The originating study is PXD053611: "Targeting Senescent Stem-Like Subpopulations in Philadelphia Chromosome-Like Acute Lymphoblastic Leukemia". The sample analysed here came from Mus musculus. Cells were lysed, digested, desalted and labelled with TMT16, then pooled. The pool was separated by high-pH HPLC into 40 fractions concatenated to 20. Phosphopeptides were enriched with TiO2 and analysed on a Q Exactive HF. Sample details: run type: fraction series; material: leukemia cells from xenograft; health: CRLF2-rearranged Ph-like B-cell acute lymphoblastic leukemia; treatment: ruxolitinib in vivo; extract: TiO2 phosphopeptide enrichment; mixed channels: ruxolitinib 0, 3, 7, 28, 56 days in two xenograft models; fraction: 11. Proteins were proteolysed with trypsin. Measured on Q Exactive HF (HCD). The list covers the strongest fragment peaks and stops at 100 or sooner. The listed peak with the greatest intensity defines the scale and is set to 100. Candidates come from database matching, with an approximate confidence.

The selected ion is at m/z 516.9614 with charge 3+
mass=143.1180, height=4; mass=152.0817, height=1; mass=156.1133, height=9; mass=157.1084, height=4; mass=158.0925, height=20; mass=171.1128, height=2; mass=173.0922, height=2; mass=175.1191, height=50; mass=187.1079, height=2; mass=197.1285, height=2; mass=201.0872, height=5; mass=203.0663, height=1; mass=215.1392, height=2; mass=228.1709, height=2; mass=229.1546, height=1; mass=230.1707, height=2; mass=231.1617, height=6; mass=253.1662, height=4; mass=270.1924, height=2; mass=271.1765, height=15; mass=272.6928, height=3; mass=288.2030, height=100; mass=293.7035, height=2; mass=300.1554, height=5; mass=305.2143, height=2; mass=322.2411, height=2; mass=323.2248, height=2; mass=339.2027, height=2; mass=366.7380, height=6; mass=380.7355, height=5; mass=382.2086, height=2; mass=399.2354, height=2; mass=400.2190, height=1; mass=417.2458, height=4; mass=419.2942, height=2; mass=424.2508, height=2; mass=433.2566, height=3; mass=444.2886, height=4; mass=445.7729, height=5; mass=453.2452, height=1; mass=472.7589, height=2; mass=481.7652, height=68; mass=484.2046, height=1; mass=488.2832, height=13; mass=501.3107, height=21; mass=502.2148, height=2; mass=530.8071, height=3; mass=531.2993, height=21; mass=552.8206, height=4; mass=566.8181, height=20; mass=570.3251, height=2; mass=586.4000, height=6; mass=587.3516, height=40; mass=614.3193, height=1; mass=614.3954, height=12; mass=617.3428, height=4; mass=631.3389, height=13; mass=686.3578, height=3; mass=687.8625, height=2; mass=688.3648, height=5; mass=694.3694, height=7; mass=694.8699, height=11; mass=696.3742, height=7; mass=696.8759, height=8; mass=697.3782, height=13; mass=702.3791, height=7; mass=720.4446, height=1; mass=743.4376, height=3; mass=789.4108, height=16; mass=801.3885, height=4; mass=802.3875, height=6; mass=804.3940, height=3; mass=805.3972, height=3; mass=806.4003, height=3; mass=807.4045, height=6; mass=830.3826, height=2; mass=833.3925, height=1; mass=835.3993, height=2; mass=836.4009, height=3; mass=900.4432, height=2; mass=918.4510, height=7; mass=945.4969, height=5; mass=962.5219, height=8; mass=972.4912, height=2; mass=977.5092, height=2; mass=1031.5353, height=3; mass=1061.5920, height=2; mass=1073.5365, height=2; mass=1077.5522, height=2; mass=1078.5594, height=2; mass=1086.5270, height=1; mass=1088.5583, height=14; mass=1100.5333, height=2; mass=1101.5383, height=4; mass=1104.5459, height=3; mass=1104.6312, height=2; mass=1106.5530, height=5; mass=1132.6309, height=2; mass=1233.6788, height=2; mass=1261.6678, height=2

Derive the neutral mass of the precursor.
Take the m/z, subtract 1.00728, multiply what remains by 3, and you get 1547.862 Da.

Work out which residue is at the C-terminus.
Arginine, symbol R.

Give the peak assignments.
mz,ion
175.1191,y1
288.2030,y2
417.2458,y3
488.2832,y4
587.3516,y5
1261.6678,b9
157.1084,y1-18
158.0925,y1-17
270.1924,y2-18
271.1765,y2-17
399.2354,y3-18
400.2190,y3-17
570.3251,y5-17
300.1554,internal GLE
305.2143,intact tag

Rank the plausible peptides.
(+304.21)-QGLETEVAELR
Match confidence: 0.90